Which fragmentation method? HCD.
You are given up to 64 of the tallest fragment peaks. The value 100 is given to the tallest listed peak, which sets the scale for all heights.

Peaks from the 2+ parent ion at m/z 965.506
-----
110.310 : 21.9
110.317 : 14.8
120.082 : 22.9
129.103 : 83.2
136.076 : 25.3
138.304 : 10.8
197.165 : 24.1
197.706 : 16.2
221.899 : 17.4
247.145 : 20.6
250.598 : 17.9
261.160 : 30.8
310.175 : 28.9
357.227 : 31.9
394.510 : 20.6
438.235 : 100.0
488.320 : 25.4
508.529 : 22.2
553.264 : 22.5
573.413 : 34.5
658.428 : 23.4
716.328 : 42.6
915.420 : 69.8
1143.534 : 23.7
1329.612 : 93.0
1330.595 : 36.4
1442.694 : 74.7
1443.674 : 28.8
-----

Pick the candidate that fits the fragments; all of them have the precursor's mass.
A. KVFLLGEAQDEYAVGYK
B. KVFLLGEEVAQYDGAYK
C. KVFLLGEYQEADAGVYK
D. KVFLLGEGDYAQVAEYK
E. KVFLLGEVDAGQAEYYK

(B)

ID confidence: very high
Matched peaks:
120.082  immonium F
129.103  y1-H2O
136.076  immonium Y
247.145  internal-VF
261.160  internal-FL
310.175  y2
357.227  b3-H2O
438.235  y4
488.320  b4
553.264  y5
658.428  b6
716.328  y6
915.420  y8
1143.534  y10
1329.612  y12
1442.694  y13